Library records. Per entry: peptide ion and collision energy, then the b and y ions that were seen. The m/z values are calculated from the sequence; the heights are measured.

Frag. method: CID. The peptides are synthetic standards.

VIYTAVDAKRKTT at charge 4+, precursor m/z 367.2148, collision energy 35
120.066 1 y1
169.108 1 y4³⁺
175.108 1 y3²⁺
211.806 1 y5³⁺
213.160 7 b2
221.113 1 y2
235.485 1 y6³⁺
273.828 1 y7³⁺
306.850 5 y8³⁺
317.206 1 y5²⁺
330.529 1 y9³⁺
349.208 1 y3
352.724 6 y6²⁺
373.217 1 b10³⁺
376.223 1 b3
410.238 17 y7²⁺
418.566 100 y11³⁺
456.261 10 y12³⁺
459.772 23 y8²⁺
477.271 2 b4
481.271 1 b9²⁺
495.291 15 y9²⁺
505.309 1 y4
545.814 10 y10²⁺
548.308 3 b5
623.369 1 b11²⁺
627.346 1 y11²⁺
633.404 1 y5
647.376 1 b6
704.441 1 y6
762.403 1 b7
819.468 1 y7

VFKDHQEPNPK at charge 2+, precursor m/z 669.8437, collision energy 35
244.166 43 y2
247.144 6 b2
292.656 1 y5²⁺
356.685 1 y6²⁺
358.208 5 y3
375.239 8 b3
425.214 7 y7²⁺
442.717 1 b7²⁺
455.261 99 y4
482.728 7 y8²⁺
490.266 45 b4
491.243 15 b8²⁺
546.775 75 y9²⁺
548.265 9 b9²⁺
584.304 24 y5
596.791 12 b10²⁺
620.309 43 y10²⁺
627.325 31 b5
712.362 31 y6
755.383 27 b6
849.421 100 y7
884.426 98 b7
964.448 76 y8
981.479 3 b8
1092.543 23 y9
1095.522 59 b9
1192.575 1 b10
1239.612 1 y10

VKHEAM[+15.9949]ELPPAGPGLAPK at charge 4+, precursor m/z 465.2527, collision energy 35
147.113 1 y1
158.105 1 y3²⁺
165.429 1 b4³⁺
183.118 1 b3²⁺
189.108 1 b5³⁺
214.647 1 y4²⁺
228.171 1 b2
238.120 1 b6³⁺
243.158 1 y5²⁺
244.166 6 y2
247.640 1 b4²⁺
281.134 1 b7³⁺
283.158 1 b5²⁺
291.684 75 y6²⁺
315.203 8 y3
318.829 2 b8³⁺
320.195 48 y7²⁺
351.180 18 b9³⁺
355.713 1 y8²⁺
356.676 2 b6²⁺
365.230 1 b3
383.530 37 b10³⁺
404.240 2 y9²⁺
407.210 29 b11³⁺
421.197 2 b7²⁺
426.217 47 b12³⁺
428.287 8 y4
452.766 3 y10²⁺
477.575 21 b14³⁺
477.739 21 b8²⁺
485.308 21 y5
494.272 1 b4
509.308 1 y11²⁺
515.269 8 b15³⁺
526.266 72 b9²⁺
544.280 2 y16³⁺
565.309 1 b5
571.299 1 b17³⁺
573.830 1 y12²⁺
574.792 3 b10²⁺
582.361 37 y6
586.978 1 y17³⁺
610.311 54 b11²⁺
638.821 79 b12²⁺
639.382 100 y7
647.347 1 y13²⁺
682.866 1 y14²⁺
687.348 2 b13²⁺
710.420 9 y8
712.345 1 b6
715.858 9 b14²⁺
772.401 1 b15²⁺
807.472 1 y9
841.387 1 b7
856.445 1 b17²⁺
904.525 1 y10
954.471 2 b8
1051.524 1 b9
1146.652 1 y12
1148.577 1 b10

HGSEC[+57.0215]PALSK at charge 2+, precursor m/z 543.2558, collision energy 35
195.088 40 b2
234.145 47 y2
258.163 1 y5²⁺
282.120 8 b3
286.100 2 b5²⁺
334.626 13 b6²⁺
338.178 1 y6²⁺
347.229 15 y3
370.145 14 b7²⁺
402.700 1 y7²⁺
411.162 18 b4
418.266 3 y4
426.687 8 b8²⁺
446.216 1 y8²⁺
470.203 11 b9²⁺
474.726 2 y9²⁺
515.319 31 y5
571.193 28 b5
668.246 2 b6
675.349 25 y6
739.283 40 b7
804.392 21 y7
852.367 81 b8
891.424 67 y8
939.399 29 b9
948.445 100 y9

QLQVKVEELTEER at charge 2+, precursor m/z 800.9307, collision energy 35
242.150 1 b2
304.162 22 y2
370.208 14 b3
413.245 2 b7²⁺
433.204 9 y3
453.214 7 y7²⁺
469.277 22 b4
502.748 3 y8²⁺
534.252 31 y4
534.308 31 b9²⁺
566.796 17 y9²⁺
597.372 11 b5
616.330 11 y10²⁺
647.336 29 y5
649.354 6 b11²⁺
680.359 26 y11²⁺
696.440 18 b6
713.875 11 b12²⁺
736.901 40 y12²⁺
776.378 42 y6
825.483 9 b7
905.421 89 y7
954.525 11 b8
1004.490 100 y8
1067.609 22 b9
1132.584 98 y9
1168.657 6 b10
1231.653 52 y10
1297.700 10 b11
1359.711 12 y11
1426.742 11 b12
1472.796 6 y12

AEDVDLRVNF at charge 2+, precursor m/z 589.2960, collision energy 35
166.086 1 y1
201.087 22 b2
280.129 20 y2
316.114 42 b3
379.198 16 y3
382.208 1 y6²⁺
400.201 1 b7²⁺
415.182 25 b4
431.743 1 y7²⁺
449.735 4 b8²⁺
489.256 14 y8²⁺
506.757 47 b9²⁺
530.209 24 b5
535.299 53 y4
553.777 6 y9²⁺
643.293 23 b6
648.383 38 y5
763.410 100 y6
799.394 40 b7
862.478 21 y7
898.463 51 b8
977.505 60 y8
1012.506 17 b9
1106.548 1 y9

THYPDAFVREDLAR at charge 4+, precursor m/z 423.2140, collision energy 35
120.061 1 b2²⁺
175.119 6 y1
180.124 1 y3²⁺
237.637 1 y4²⁺
239.114 2 b2
246.156 4 y2
250.119 1 b4²⁺
286.831 5 y7³⁺
302.158 1 y5²⁺
307.632 10 b5²⁺
343.151 22 b6²⁺
359.533 19 y9³⁺
363.182 1 b9³⁺
380.209 26 y6²⁺
397.875 1 y10³⁺
406.196 9 b10³⁺
429.743 100 y7²⁺
430.226 61 y11³⁺
444.539 1 b11³⁺
466.219 3 b8²⁺
474.267 2 y4
482.233 3 b12³⁺
484.581 2 y12³⁺
499.230 1 b4
503.277 36 y8²⁺
505.912 4 b13³⁺
530.267 3 y13³⁺
538.796 22 y9²⁺
544.270 1 b9²⁺
596.309 3 y10²⁺
603.310 3 y5
608.791 1 b10²⁺
614.257 9 b5
666.304 3 b11²⁺
685.294 13 b6
722.846 1 b12²⁺
726.367 1 y12²⁺
758.365 1 b13²⁺
759.411 1 y6
794.897 1 y13²⁺
832.362 1 b7
858.479 1 y7
931.431 1 b8

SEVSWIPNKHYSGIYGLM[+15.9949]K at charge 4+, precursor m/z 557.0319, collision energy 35
204.120 1 y3²⁺
217.082 65 b2
232.631 1 y4²⁺
294.148 4 y2
314.162 19 y5²⁺
316.150 15 b3
370.704 3 y6²⁺
393.537 3 b10³⁺
395.530 1 y10³⁺
399.215 4 y7²⁺
403.182 5 b4
407.232 6 y3
438.229 4 y11³⁺
442.731 10 y8²⁺
447.891 4 b11³⁺
464.254 33 y4
476.902 9 b12³⁺
495.909 8 b13³⁺
508.594 40 y13³⁺
521.272 15 b9²⁺
524.263 47 y9²⁺
533.604 19 b14³⁺
546.289 27 y14³⁺
587.958 11 b15³⁺
589.262 10 b5
592.792 4 y10²⁺
606.965 19 b16³⁺
627.317 37 y5
656.840 15 y11²⁺
702.346 12 b6
713.861 35 y12²⁺
714.849 14 b12²⁺
740.401 8 y6
743.360 15 b13²⁺
762.387 100 y13²⁺
797.423 13 y7
799.902 64 b14²⁺
818.929 4 y14²⁺
881.433 4 b15²⁺
884.455 6 y8
911.969 4 y15²⁺
913.441 3 b8
955.485 3 y16²⁺
966.486 4 b17²⁺
1040.004 1 b18²⁺
1041.536 1 b9
1047.518 2 y9
1069.541 1 y18²⁺
1184.577 1 y10
1312.672 1 y11
1341.659 1 b11

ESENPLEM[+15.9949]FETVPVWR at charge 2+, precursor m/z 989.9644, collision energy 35
346.124 1 b3
361.198 3 y2
460.167 1 b4
460.267 1 y3
517.277 1 y8²⁺
557.220 100 b5
557.319 100 y4
590.795 1 y9²⁺
655.316 1 y10²⁺
656.388 8 y5
670.304 1 b6
757.436 8 y6
799.347 2 b7
817.406 3 y13²⁺
886.478 6 y7
925.443 1 y15²⁺
946.382 3 b8
1033.547 6 y8
1093.451 2 b9
1180.582 7 y9
1222.493 4 b10
1309.625 4 y10
1323.541 3 b11
1422.609 30 b12
1422.709 30 y11
1519.662 5 b13
1519.761 5 y12
1618.730 1 b14
1633.804 1 y13
1762.847 1 y14
1804.810 1 b15

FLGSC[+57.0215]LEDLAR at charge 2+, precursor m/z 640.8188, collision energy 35
246.156 6 y2
261.160 17 b2
302.158 1 y5²⁺
318.181 4 b3
359.240 8 y3
405.213 3 b4
438.716 5 y7²⁺
474.267 13 y4
482.232 2 y8²⁺
510.743 9 y9²⁺
565.244 5 b5
567.285 16 y10²⁺
603.310 25 y5
678.328 3 b6
716.394 17 y6
807.371 4 b7
876.424 22 y7
922.398 6 b8
963.456 12 y8
1020.478 100 y9
1035.482 3 b9
1106.519 4 b10
1133.562 2 y10

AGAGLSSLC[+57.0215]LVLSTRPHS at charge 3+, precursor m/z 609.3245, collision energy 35
200.103 1 b3
243.109 1 y2
257.124 3 b4
299.159 1 y5²⁺
340.162 1 y3
370.208 9 b5
399.217 2 y7²⁺
448.751 1 y8²⁺
457.241 2 b6
496.263 1 y4
505.293 1 y9²⁺
544.273 8 b7
585.308 7 y10²⁺
597.310 7 y5
641.850 6 y11²⁺
657.357 1 b8
684.342 3 y6
685.366 22 y12²⁺
728.882 100 y13²⁺
785.424 18 y14²⁺
797.426 4 y7
813.935 45 y15²⁺
817.387 1 b9
849.454 12 y16²⁺
877.965 5 y17²⁺
896.495 1 y8
930.471 1 b10
1009.579 1 y9
1029.540 1 b11
1142.624 1 b12
1169.609 1 y10
1229.656 1 b13

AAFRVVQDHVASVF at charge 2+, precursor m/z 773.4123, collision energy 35
265.155 2 y2
386.727 1 b7²⁺
423.224 1 y4
446.251 2 b4
501.256 1 y9²⁺
512.770 45 b9²⁺
522.292 1 y5
562.304 43 b10²⁺
597.823 100 b11²⁺
641.339 69 b12²⁺
644.388 10 b6
659.351 11 y6
690.873 34 b13²⁺
702.375 7 y12²⁺
737.894 6 y13²⁺
887.473 19 b8
902.437 3 y8
1024.532 10 b9
1100.573 1 y10
1123.601 10 b10
1194.638 2 b11
1281.670 1 b12
1380.738 1 b13
1403.743 1 y12